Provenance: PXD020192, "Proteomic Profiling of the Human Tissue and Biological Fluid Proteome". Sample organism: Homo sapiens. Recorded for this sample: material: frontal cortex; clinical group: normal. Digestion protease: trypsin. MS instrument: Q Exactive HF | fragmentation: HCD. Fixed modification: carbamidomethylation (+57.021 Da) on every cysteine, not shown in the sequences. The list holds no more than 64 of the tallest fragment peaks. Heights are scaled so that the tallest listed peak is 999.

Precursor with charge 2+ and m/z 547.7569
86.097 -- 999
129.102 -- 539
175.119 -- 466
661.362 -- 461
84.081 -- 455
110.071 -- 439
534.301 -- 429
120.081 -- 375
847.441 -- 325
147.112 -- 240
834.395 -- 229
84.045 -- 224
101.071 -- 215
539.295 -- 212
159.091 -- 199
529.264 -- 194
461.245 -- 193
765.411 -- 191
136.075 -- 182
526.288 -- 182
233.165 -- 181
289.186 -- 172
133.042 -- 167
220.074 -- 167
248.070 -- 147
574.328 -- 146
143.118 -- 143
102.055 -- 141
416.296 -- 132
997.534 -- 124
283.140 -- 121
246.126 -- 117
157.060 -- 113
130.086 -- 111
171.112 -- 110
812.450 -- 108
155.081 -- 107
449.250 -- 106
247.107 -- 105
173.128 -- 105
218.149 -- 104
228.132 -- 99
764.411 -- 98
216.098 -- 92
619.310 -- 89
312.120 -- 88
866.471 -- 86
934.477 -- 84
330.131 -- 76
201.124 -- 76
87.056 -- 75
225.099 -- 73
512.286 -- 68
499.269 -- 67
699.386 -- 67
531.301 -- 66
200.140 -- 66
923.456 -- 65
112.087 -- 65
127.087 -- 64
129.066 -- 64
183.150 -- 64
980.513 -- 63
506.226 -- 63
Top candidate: CSWSLSQAR - confident, 99%
Chemical formula: C45H71N15O15S
Intensity explained: 34%
Bonds covered: 6 of 8
Protein: Amino acid transporter heavy chain SLC3A2 (SLC3A2, P08195)
Taxon: Homo sapiens
Order taken from the database: S6-A8
What each peak is: imm Q-NH3 at 84.05, imm L/I at 86.10, imm Q at 101.07, imm R-NH3 at 112.09, a1 at 133.04, imm W at 159.09, y1 at 175.12, a2 at 220.07, b2 at 248.07, y4 at 461.25, y5 at 574.33, y6 at 661.36, y7 at 847.44, y8 at 934.48